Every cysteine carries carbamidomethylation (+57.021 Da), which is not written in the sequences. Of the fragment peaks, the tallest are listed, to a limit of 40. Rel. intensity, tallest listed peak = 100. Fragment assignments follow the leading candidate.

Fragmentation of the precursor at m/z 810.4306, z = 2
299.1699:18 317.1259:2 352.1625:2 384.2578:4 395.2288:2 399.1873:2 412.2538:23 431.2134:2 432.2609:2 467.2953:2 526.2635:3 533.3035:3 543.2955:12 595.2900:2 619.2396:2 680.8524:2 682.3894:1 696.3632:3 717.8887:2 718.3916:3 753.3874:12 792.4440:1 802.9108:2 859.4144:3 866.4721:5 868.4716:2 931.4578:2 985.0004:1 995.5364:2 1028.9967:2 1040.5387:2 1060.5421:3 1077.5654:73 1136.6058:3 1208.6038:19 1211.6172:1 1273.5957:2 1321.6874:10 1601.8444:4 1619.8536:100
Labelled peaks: 533.3035 is y5, 696.3632 is y6, 753.3874 is y7, 866.4721 is y8, 1077.5654 is y10, 1208.6038 is y11, 1321.6874 is y12, 717.8887 is y13^2, 299.1699 is b3, 412.2538 is b4, 543.2955 is b5, 1060.5421 is y10-NH3, 395.2288 is b4-NH3, 526.2635 is b5-NH3, 384.2578 is a4, 1619.8536 is parent, 718.3916 is y13^2 M+1
Leading candidate: GQILMPNIGYGSNKK [99%]
Cleavages seen: 8 of 14
From protein: Large ribosomal subunit protein eL32 (Rpl32, P62911)

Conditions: The sample was taken from Mus musculus. Proteins were digested with trypsin. Acquisition instrument: timsTOF Pro. Peaks come from MaxQuant's processed lists, in which most multiply charged fragments are given as 1+.